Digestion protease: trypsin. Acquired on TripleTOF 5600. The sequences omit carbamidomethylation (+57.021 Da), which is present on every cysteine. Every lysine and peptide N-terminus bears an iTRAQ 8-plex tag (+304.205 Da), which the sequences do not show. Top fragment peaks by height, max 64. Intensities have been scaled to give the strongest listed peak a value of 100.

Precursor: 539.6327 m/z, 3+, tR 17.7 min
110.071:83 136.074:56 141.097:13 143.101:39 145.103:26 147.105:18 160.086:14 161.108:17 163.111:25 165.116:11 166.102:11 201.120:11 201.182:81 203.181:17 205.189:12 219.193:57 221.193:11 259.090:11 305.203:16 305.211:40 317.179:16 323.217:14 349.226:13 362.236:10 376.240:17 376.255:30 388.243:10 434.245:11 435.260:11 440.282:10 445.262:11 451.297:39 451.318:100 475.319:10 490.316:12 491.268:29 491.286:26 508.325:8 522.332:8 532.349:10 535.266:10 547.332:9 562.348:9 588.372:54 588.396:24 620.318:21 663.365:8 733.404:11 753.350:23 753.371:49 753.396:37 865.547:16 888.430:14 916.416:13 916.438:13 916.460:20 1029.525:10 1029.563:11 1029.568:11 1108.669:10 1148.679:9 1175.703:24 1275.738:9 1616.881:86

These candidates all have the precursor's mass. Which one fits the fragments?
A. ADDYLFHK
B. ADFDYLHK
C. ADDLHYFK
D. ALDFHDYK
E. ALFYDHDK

Selected: B, ADFDYLHK. The matched b and y ions number 5 for A, 7 for B, 3 for C, 2 for D and 2 for E.

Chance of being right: 99%
Labelled peaks: [(110.071, "immonium H"), (136.074, "immonium Y"), (305.211, "cleaved tag"), (376.255, "b1"), (451.318, "y1"), (491.268, "b2"), (588.372, "y2"), (753.371, "b4"), (916.438, "b5"), (1029.525, "b6"), (1616.881, "parent")]